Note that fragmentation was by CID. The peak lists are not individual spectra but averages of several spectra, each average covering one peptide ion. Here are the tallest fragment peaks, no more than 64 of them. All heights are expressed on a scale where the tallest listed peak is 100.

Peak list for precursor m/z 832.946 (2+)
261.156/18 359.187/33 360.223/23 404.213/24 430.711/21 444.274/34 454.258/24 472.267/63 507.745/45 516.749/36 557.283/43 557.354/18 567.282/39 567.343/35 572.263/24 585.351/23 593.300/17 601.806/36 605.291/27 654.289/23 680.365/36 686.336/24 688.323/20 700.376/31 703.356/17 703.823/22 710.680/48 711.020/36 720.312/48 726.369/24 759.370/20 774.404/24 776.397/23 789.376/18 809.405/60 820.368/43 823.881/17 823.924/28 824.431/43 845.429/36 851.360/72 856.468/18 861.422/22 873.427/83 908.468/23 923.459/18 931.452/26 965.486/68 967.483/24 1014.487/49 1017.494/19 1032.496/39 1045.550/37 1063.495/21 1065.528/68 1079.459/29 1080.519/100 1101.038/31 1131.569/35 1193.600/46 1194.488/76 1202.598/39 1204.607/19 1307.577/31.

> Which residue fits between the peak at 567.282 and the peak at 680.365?
The residue mass of leucine or isoleucine (L/I) is 113.084, which matches the gap of 113.083.

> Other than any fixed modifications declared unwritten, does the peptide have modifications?
No modifications to list.

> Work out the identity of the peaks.
- 567.282: y_5
- 680.365: y_6
- 809.405: y_7
- 908.468: y_8
- 965.486: y_9
- 1080.519: y_10
- 1193.600: y_11
- 776.397: y_15++
- 359.187: b_4
- 472.267: b_5
- 585.351: b_6
- 700.376: b_7
- 856.468: b_9
- 1063.495: y_10-NH3
- 454.258: b_5-H2O
- 567.343: b_6-H2O
- 967.483: b_10-H2O
- 444.274: a_5
- 557.354: a_6
- 823.924: prec-H2O++
- 824.431: prec-NH3++

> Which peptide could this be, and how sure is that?
LTGSLIDGVELSTFGR - 99%

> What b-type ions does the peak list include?
b4, b5, b6, b7 and b9.